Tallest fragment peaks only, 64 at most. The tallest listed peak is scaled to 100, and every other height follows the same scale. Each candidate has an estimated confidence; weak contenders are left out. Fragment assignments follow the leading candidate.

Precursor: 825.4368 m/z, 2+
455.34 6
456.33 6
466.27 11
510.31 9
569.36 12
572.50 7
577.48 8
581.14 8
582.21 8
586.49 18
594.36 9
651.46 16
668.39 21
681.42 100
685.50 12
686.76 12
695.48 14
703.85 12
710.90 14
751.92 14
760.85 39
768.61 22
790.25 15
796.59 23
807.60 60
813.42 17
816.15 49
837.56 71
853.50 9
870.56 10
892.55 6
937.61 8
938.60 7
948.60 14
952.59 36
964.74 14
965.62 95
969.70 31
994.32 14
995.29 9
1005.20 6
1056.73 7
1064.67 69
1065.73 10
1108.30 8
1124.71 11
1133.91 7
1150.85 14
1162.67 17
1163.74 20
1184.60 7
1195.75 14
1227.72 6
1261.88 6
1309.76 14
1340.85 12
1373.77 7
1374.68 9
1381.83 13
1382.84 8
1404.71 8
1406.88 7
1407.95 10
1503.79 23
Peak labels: y4 = 466.27, y5 = 594.36, y6 = 681.42, y8 = 837.56, y9 = 965.62, y10 = 1064.67, y11 = 1195.75, y12 = 1309.76, b4 = 455.34, b5 = 586.49, b6 = 685.50, b7 = 813.42, b8 = 870.56, b9 = 969.70, b10 = 1056.73, b11 = 1184.60, b13 = 1404.71, b14 = 1503.79, y5-NH3 = 577.48, y9-NH3 = 948.60, y13-NH3 = 1406.88, b5-NH3 = 569.36, b6-NH3 = 668.39, b7-NH3 = 796.59, b8-NH3 = 853.50, b9-NH3 = 952.59, parent-H2O++ = 816.15, y10 iso1 = 1065.73
Proposed sequence: LLNNMVQGVSQGYVK
Reliability: very strong, 99%
Modified residues: none
Chemical formula: C72H120N20O22S
Theoretical neutral mass: 1648.8607 Da
Precursor mass error: -1.0 ppm
Explained intensity: 60%
Bonds covered: 11 of 14
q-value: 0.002
Source protein: Large ribosomal subunit protein uL6 (rplF, A6QJ77)
Protein's organism: Staphylococcus aureus
Cleavage: one end was not made by the enzyme
Order not fixed by the main ion series: L1-N3, G12-Y13

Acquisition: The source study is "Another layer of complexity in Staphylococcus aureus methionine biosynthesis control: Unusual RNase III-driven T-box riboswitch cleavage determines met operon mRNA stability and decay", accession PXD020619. The sample is from Staphylococcus aureus subsp. aureus str. Newman. Experimental condition: strain: Newman; material: cells; medium: chemically defined medium without methionine; treatment: methionine addition after methionine deprivation; dose: 10 mM methionine. Proteins were digested with trypsin. Fragments were measured at unit resolution, so match them within 0.5 m/z.